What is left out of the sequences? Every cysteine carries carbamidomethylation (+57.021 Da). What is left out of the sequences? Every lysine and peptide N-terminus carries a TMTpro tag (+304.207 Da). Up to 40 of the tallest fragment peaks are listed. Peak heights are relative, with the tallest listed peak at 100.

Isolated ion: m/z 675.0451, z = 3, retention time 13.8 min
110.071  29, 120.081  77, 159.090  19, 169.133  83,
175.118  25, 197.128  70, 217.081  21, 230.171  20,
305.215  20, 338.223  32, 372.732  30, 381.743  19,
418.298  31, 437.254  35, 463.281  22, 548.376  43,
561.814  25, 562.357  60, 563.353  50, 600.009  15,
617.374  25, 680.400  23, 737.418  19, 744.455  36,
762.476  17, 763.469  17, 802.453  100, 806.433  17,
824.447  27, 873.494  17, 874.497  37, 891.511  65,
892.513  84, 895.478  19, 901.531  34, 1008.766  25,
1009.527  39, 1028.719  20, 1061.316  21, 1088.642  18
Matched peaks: imm(F) 120.081; y(1) 175.118; whole tag 305.215; b(1) 418.298; y(5) 617.374; b(3) 680.400; b(4) 737.418; y(7) 802.453; b(5)-H2O 806.433; b(5) 824.447; b(6) 895.478; y(8) 901.531; b(7) 1009.527
Peptide call: LFDGSANLVGQFPVVR (0.99)
PTMs: only the fixed ones; Molecular formula: C87[13C]7H148N22[15N]2O25; Protein: Collagen alpha-3(VI) chain (COL6A3, P12111); Protein's organism: Homo sapiens; Neutral mass: 2022.113 Da; Cleavage: one end was not made by the enzyme; Stretches of unproven order: F2-D3, G10-Q11, F12-V15

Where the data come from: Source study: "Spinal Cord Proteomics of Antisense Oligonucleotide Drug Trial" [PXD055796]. The sample was taken from Homo sapiens. The sample: run type: fraction series; material: spinal cord tissue; extract: high-pH reversed-phase peptide fraction; fraction: 23. The peptides result from digestion with trypsin. Mass spectrometer Orbitrap Astral, fragmentation HCD.